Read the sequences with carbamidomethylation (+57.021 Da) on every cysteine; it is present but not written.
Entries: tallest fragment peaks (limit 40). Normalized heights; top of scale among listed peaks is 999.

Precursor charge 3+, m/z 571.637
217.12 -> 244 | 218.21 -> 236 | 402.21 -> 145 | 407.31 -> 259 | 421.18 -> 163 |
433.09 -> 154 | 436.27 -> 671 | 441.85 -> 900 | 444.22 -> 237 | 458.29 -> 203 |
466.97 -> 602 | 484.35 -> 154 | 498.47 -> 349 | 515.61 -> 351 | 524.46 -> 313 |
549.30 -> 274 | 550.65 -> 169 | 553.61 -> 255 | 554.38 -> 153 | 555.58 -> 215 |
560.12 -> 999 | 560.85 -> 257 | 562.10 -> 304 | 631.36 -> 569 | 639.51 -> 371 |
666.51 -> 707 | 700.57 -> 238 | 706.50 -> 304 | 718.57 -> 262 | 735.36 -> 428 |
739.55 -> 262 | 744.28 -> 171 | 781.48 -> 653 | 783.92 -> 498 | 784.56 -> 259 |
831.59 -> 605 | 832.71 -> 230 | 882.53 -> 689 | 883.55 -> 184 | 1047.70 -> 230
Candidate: KLELFSITDVMSMAK
Reliability: 99%
PTMs: none
Molecular formula: C76H129N17O23S2
Bond coverage: 8 of 14
Species: Trypanosoma brucei
Measured neutral mass: 1711.889 Da
Order not shown by the fragments: K1-L4, V10-M11, S12-A14
Peak identities: b7-H2O(2+) 407.31 | y4 436.27 | y8(2+) 441.85 | b8(2+) 466.97 | b4 484.35 | y9(2+) 498.47 | b9-H2O(2+) 515.61 | b9(2+) 524.46 | y5-H2O 549.30 | b5 631.36 | b11(2+) 639.51 | y6 666.51 | b6-H2O 700.57 | b6 718.57 | b13-H2O(2+) 739.55 | y7 781.48 | b14(2+) 783.92 | b7 831.59 | b7 isotope 832.71 | y8 882.53 | y8 isotope 883.55 | b9 1047.70

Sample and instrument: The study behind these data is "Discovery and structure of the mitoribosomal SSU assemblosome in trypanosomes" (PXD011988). The sample was obtained from Trypanosoma brucei brucei TREU927. The sample: strain: TREU927; material: affinity-purified mitoribosomal small subunit assembly intermediate. Proteolysis: trypsin. MS instrument: LTQ Orbitrap Elite. Fragment m/z values are accurate only to about 0.5.